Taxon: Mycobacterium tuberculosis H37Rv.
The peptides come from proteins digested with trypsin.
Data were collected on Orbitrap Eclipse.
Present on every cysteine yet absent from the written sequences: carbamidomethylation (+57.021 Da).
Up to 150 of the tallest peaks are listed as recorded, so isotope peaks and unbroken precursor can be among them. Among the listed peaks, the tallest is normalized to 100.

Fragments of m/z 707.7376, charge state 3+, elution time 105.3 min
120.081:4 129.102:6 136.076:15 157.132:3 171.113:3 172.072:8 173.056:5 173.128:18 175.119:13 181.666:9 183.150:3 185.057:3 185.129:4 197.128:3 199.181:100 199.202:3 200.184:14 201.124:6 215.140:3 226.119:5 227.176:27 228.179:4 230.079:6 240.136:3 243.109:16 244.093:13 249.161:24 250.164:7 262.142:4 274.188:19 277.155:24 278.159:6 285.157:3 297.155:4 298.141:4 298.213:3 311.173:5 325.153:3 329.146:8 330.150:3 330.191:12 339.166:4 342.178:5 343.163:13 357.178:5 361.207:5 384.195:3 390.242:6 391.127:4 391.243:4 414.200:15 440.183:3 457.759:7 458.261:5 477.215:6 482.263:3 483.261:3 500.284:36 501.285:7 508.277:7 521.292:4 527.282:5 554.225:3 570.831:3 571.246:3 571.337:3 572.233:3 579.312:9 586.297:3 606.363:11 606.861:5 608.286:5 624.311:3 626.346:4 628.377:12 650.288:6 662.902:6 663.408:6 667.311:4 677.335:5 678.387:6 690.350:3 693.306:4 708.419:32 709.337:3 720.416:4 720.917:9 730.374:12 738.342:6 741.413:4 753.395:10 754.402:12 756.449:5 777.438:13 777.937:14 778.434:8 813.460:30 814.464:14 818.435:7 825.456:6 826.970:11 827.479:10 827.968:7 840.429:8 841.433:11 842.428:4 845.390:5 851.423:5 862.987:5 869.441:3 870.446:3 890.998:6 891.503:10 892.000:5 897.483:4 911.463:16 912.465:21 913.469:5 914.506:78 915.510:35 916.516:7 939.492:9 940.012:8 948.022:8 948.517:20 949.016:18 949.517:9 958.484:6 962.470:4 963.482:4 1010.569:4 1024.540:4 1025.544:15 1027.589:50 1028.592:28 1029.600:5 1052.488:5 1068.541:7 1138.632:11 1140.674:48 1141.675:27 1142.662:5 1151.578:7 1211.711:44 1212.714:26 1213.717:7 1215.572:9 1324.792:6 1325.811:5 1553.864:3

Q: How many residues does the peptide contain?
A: 20 amino acid residues.

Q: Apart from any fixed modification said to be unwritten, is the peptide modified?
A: No, none to report.

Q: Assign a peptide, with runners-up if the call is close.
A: LINGAVNDLALITGQKPEVR, confident

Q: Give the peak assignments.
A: 157.13 [internal LA-CO], 171.11 [internal AV], 172.07 [internal NG], 175.12 [y1], 185.13 [internal LA], 197.13 [internal IT-H2O], 199.18 [a2], 200.18 [a2 isotope], 215.14 [internal IT], 227.18 [b2], 228.18 [b2 isotope], 230.08 [internal ND], 243.11 [internal NGA], 274.19 [y2], 285.16 [internal ING], 298.21 [internal LAL], 329.15 [internal VND], 330.15 [internal VND isotope], 342.18 [internal NGAV], 343.16 [internal NDL], 414.20 [internal NDLA], 457.76 [y8++], 458.26 [y8++ isotope], 483.26 [internal QKPE], 500.28 [y4], 501.29 [y4 isotope], 606.36 [y11++], 606.86 [y11++ isotope], 628.38 [y5], 662.90 [y12++], 663.41 [y12++ isotope], 720.42 [y13++], 777.44 [y14++], 777.94 [y14++ isotope], 778.43 [y14++ 2nd isotope], 813.46 [y7], 814.46 [y7 isotope], 826.97 [y15++], 827.48 [y15++ isotope], 891.00 [y17++], 891.50 [y17++ isotope], 892.00 [y17++ 2nd isotope], 897.48 [y8-NH3], 914.51 [y8], 915.51 [y8 isotope], 916.52 [y8 2nd isotope], 948.02 [y18++], 1010.57 [y9-NH3], 1027.59 [y9], 1028.59 [y9 isotope], 1029.60 [y9 2nd isotope], 1140.67 [y10], 1141.68 [y10 isotope], 1211.71 [y11], 1212.71 [y11 isotope], 1213.72 [y11 2nd isotope], 1324.79 [y12], 1553.86 [y14]
Probably co-isolated: TVM(ox)ENFVAFVDK/2 at m/z 708.35, with 201.12 [b2], 262.14 [y2], 361.21 [y3], 508.28 [y4], 579.31 [y5], 678.39 [y6], 825.46 [y7], 939.49 [y8], 1068.54 [y9], 1215.57 [y10]